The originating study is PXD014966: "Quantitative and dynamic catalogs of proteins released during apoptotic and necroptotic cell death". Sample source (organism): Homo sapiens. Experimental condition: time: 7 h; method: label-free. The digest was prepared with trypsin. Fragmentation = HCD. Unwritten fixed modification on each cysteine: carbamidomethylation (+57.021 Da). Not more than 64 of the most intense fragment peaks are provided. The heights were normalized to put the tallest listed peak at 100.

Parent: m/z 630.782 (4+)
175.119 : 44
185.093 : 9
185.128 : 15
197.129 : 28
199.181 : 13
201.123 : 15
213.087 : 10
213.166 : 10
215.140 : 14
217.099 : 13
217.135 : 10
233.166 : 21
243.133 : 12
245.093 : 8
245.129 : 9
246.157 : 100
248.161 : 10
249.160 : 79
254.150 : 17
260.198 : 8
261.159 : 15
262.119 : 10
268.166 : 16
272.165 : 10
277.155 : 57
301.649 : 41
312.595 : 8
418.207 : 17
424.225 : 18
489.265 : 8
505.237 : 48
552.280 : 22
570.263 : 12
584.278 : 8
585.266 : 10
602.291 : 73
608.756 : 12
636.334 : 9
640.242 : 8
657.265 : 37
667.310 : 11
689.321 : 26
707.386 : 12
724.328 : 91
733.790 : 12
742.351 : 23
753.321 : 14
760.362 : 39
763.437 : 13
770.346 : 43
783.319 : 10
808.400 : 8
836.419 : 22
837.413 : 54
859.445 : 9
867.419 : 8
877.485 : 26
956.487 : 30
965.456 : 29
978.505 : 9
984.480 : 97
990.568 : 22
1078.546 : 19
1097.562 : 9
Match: FNEEHIPDSPFVVPVASPSGDAR with an iron(III) ion in place of three protons (+52.911 Da) (unlocalised), 90%
Source protein: Filamin-A (FLNA, P21333)
Protein positions: 2311-2333
Taxon: Homo sapiens
Measured neutral mass: 2519.099 Da
Fragment matches: y(1) 175.119, b(2)-17 245.093, y(2) 246.157, b(2) 262.119, int(PVA) 268.166, y(6)(2+) 301.649, y(4) 418.207, y(5) 505.237, y(6)-18 584.278, y(6)-17 585.266, y(6) 602.291, b(5)-17 640.242, b(5) 657.265, y(7) 689.321, y(8)-18 742.351, b(6)-17 753.321, y(8) 760.362, b(6) 770.346, y(10) 956.487